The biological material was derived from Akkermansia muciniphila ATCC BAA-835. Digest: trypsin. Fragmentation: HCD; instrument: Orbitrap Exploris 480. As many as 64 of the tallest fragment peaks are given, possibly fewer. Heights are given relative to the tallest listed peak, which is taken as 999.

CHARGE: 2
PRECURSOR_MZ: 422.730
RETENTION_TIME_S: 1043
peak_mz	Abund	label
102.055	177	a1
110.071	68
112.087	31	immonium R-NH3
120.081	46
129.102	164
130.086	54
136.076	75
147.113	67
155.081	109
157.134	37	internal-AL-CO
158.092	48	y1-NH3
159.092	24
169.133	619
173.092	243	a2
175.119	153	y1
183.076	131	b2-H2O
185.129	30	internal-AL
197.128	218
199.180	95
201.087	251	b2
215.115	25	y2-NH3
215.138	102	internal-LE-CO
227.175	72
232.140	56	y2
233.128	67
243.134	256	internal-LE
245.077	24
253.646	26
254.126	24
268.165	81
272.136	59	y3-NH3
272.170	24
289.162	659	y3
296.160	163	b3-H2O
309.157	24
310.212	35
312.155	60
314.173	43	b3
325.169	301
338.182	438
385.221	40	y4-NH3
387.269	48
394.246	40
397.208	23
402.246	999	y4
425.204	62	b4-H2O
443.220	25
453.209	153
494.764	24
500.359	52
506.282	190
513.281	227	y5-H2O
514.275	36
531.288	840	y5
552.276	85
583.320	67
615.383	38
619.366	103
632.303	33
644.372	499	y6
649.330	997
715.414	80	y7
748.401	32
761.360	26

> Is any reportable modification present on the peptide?
No modifications to list.

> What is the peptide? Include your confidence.
EALELGGR (high, 99%)